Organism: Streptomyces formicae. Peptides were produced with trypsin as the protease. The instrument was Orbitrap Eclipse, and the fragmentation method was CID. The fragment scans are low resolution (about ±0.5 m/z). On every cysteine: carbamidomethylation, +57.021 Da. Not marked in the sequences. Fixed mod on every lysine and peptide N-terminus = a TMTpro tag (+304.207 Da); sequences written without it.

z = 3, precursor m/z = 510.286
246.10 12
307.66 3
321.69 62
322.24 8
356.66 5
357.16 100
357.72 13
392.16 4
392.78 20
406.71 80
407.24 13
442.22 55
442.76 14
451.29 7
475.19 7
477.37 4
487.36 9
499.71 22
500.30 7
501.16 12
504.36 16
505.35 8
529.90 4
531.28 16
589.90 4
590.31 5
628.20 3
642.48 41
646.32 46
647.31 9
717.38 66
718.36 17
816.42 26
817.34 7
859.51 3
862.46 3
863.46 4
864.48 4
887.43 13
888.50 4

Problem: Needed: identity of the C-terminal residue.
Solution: The residue is arginine (R).

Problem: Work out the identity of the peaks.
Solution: 246.10 [y2], 321.69 [b3^2], 357.16 [b4^2 or y3-H2O], 392.16 [b1], 406.71 [b5^2], 442.22 [b6^2], 477.37 [a2], 487.36 [b2-H2O], 499.71 [b7^2], 505.35 [b2], 531.28 [y5], 642.48 [b10^2 or b3], 646.32 [y6], 647.31 [y6 isotope], 717.38 [y7], 718.36 [y7 isotope], 816.42 [y8], 817.34 [y8 isotope], 887.43 [y9], 888.50 [y9 isotope]

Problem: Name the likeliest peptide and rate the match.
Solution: SLHAVADGVEAR (99%)

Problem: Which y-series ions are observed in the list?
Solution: y2, y5, y6, y7, y8 and y9.

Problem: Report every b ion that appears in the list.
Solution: b1, b2, b3, b5, b6 and b7.

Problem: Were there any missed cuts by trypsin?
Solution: No.

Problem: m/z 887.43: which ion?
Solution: At m/z 887.43 the ion is y9, which denotes the last 9 residues (AVADGVEAR), charge 1+.